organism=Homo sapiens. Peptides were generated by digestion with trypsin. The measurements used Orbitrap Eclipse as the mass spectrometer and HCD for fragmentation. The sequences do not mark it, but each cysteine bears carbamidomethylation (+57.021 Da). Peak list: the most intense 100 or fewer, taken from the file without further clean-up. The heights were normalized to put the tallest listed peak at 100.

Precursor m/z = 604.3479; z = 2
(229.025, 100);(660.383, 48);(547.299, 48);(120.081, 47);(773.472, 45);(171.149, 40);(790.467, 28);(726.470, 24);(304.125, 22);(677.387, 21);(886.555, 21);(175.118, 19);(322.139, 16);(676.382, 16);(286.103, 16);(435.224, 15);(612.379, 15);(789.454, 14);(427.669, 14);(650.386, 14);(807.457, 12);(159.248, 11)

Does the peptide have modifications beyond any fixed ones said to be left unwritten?
No, none to report.

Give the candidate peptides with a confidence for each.
SSFLILPFQR
Estimated confidence: 99%

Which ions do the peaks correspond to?
ion	m/z
immonium F	120.081
y1+	175.118
b3-H2O+	304.125
b3+	322.139
b4+	435.224
y4+	547.299
y5+	660.383
y6+	773.472
y7+	886.555

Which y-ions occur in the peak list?
y1, y4, y5, y6 and y7.

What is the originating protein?
Ephexin-1 (NGEF, Q8N5V2), residues 406 to 415.

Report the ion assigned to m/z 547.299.
The identity of the m/z 547.299 peak is y4+: the last 4 residues (PFQR), charge 1+.